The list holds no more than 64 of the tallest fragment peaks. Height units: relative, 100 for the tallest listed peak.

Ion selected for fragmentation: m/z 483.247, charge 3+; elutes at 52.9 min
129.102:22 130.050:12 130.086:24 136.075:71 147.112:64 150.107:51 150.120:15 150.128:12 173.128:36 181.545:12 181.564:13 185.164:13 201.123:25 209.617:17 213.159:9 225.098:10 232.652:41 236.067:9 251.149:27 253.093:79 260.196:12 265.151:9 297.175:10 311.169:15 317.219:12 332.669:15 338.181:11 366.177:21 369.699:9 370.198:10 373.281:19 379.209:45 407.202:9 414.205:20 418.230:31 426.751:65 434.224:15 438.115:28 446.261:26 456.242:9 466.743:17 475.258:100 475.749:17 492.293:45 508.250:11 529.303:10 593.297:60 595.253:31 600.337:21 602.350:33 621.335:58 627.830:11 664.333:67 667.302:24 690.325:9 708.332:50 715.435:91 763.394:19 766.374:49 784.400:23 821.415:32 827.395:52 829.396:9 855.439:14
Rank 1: IHQIEYAM(ox)EAVK, 99%
Chemical formula: C64H102N16O20S; Explained intensity: 39%; Bonds covered: 9 of 11; Observed mass: 1446.719 Da; Residues the ladder does not order: I1-H2, A10-V11
Ions assigned: 136.075: imm(Y) | 664.333: y6 | 147.112: y1 | 593.297: y5 | 621.335: b5 | 827.395: y7 | 492.293: b4 | 379.209: b3 | 251.149: b2 | 446.261: y4 | 130.086: y1-NH3 | 784.400: b6 | 129.102: y1-H2O | 600.337: y6-CH4SO | 414.205: y7^2 | 763.394: y7-CH4SO | 332.669: y6^2 | 311.169: b5^2 | 855.439: b7 | 317.219: y3 | 508.250: int. HQIE

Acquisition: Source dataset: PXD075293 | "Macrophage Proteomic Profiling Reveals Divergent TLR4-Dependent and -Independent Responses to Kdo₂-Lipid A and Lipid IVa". Organism of origin: Mus musculus. Sample conditions: strain: immortalized bone-marrow-derived macrophages (iBMDM); material: cells; genotype: AOAH knockout; treatment: Pam3CSK4 priming then transfected Kdo2-lipid A (double stimulation); time: 6 h priming then 24 h transfection. Peptides were produced with trypsin as the protease. MS2 spectra: HCD, acquired on LTQ Orbitrap Elite.